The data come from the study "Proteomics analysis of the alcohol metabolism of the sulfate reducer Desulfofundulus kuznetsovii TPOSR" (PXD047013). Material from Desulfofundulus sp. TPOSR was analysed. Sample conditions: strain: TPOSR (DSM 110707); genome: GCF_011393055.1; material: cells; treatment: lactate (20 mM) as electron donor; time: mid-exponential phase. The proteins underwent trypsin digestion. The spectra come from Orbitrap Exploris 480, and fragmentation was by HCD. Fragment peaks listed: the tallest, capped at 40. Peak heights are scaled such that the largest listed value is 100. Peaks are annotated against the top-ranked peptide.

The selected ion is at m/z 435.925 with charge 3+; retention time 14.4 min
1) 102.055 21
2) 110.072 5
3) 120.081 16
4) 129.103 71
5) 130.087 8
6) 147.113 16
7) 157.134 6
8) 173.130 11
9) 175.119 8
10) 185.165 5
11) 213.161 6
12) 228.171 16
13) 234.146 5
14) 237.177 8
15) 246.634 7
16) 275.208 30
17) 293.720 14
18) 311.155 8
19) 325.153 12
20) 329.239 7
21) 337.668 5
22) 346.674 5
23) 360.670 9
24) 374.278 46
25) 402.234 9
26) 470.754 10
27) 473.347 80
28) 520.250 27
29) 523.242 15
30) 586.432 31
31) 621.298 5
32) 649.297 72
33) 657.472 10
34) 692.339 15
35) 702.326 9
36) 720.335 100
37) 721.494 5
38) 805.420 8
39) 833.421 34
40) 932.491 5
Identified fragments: 102.055 -> immonium E | 120.081 -> immonium F | 129.103 -> y1-H2O+ | 130.087 -> y1-NH3+ | 147.113 -> y1+ | 185.165 -> LV-CO internal | 213.161 -> LV internal | 228.171 -> VK internal | 237.177 -> y4++ | 275.208 -> y2+ | 293.720 -> y5++ | 325.153 -> b5++ | 329.239 -> y6++ | 360.670 -> b6++ | 374.278 -> y3+ | 473.347 -> y4+ | 520.250 -> b4+ | 586.432 -> y5+ | 621.298 -> a5+ | 649.297 -> b5+ | 657.472 -> y6+ | 692.339 -> a6+ | 702.326 -> b6-H2O+ | 720.335 -> b6+ | 805.420 -> a7+ | 833.421 -> b7+ | 932.491 -> b8+
Proposed sequence: FRSEEALVVKK
ID confidence: confident, 99%
Cleavages seen: 7 of 10
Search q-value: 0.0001
Residues whose order the peaks leave open: F1-E4